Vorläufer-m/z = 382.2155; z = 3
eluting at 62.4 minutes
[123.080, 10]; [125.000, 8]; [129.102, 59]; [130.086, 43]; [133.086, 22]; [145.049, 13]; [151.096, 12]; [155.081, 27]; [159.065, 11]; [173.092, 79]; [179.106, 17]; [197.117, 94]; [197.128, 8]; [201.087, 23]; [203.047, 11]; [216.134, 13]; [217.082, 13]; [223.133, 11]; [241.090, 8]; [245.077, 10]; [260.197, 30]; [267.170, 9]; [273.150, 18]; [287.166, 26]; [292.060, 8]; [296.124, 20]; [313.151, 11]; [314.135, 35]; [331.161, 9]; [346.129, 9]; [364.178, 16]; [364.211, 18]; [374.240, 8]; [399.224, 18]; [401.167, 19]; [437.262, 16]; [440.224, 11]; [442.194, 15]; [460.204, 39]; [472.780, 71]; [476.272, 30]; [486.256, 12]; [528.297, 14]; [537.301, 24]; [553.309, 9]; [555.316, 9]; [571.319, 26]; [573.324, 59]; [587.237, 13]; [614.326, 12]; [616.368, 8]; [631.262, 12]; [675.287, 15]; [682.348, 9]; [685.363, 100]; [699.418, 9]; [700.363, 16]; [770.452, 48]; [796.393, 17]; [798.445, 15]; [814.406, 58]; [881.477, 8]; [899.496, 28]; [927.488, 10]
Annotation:
260.197 y2
374.240 y3
616.368 y5
437.262 y7 2+
472.780 y8 2+
537.301 y9 2+
201.087 b2
129.102 y1-H2O
130.086 y1-NH3
486.256 y4-NH3
528.297 y9-H2O 2+
173.092 a2
Interpretation: AEATRLENIK
Match confidence: 0.95
Modifications: none; Elemental formula: C48H85N15O17; Calculated monoisotopic mass: 1143.6248 Da; Matched intensity: 26%; Bonds covered: 6 of 9

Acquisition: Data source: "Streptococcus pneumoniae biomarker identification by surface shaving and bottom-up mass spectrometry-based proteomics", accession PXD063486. Species sampled: Streptococcus pneumoniae. Sample conditions: strain: CCUG 17113; material: intact cells (surface-shaved peptides); medium: Columbia agar with 5% horse blood; time: 18 h (stationary phase); extract: trypsin surface shaving; method: Orbitrap Fusion Lumos, DDA. Protease for the digest: trypsin.